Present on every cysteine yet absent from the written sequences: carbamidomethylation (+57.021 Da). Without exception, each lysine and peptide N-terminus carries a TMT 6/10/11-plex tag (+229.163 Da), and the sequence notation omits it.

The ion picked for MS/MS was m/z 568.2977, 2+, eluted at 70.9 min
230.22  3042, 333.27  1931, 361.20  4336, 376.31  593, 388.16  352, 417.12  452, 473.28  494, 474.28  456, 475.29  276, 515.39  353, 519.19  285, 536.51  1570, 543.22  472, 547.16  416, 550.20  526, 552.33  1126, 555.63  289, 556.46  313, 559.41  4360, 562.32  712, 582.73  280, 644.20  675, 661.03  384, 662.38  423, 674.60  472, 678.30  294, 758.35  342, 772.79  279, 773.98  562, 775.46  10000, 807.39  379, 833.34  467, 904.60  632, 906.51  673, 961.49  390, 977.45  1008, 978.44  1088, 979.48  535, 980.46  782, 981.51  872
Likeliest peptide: MPGFNGAGR (0.99)
Modified residues: only the fixed ones
Molecular formula: C46[13C]4H79N14[15N]O13S
Theoretical neutral mass: 1134.5807 Da
Share of listed intensity explained: 54%
Cleavages seen: 7 of 8
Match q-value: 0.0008
Source protein: EGF domain-specific O-linked N-acetylglucosamine transferase (PAPYR_4197, A0ABQ8UQH9)
Position in protein: 363-371
Precursor neutral mass: 1134.581 Da
Order taken from the database: N5-G6
Assignments:
- a1, 333.27
- b1, 361.20
- b3, 515.39
- p-18^2+, 559.41
- b4, 662.38
- y7, 678.30
- y8, 775.46
- b6, 833.34
- b7, 904.60
- b8, 961.49

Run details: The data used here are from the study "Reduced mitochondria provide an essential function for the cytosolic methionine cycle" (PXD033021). The sample was taken from Paratrimastix pyriformis. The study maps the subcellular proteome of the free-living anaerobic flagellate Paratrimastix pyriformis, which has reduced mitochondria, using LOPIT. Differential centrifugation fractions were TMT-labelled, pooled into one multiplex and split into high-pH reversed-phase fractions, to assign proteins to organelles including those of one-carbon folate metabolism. Sample conditions: material: cells; tmt channels: differential centrifugation subcellular fractions (LOPIT). Enzymatic digestion was performed using trypsin. The peptide ions were fragmented by CID; the mass spectrometer was Orbitrap Fusion. Fragment tolerance: 0.5 m/z.